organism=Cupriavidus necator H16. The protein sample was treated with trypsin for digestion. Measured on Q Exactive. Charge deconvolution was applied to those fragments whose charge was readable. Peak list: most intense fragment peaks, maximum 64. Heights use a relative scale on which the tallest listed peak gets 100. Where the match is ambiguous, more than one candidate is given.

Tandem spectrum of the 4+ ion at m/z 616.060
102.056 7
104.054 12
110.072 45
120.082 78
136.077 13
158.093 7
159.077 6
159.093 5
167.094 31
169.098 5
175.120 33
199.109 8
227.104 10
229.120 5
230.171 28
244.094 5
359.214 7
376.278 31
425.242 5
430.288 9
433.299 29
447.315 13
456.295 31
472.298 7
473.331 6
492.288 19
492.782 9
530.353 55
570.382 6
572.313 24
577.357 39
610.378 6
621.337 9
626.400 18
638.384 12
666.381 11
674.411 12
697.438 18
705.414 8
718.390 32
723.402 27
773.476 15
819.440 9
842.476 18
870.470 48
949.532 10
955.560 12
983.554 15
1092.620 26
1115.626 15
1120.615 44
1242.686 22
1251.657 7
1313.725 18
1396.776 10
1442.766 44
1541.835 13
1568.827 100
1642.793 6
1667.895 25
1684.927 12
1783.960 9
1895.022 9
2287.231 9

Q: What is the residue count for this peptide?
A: 18 amino acid residues.

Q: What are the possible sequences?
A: (+229.16)-ELH(+57.02)GFIHMFEDTPEFVAR
Confidence: 90%

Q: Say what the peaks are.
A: 175.120 [y1+]; 621.337 [y5+]; 718.390 [y6+]; 819.440 [y7+]; 359.214 [b1+]; 472.298 [b2+]; 666.381 [b3+]; 723.402 [b4+]; 870.470 [b5+]; 983.554 [b6+]; 1120.615 [b7+]; 1251.657 [b8+]; 1642.793 [b11+]; 158.093 [y1-NH3+]; 638.384 [a3+]; 842.476 [a5+]; 955.560 [a6+]; 1092.620 [a7+]; 102.056 [imm(E)]; 104.054 [imm(M)]; 110.072 [imm(H)]; 120.082 [imm(F)]; 230.171 [cleaved tag]

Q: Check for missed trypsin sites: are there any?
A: No missed cleavages.

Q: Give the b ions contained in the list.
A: b1, b2, b3, b4, b5, b6, b7, b8 and b11.

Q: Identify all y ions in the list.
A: y1, y5, y6 and y7.

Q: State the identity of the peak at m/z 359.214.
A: The signal at m/z 359.214 corresponds to b1+, namely the first residue (E), charge 1+.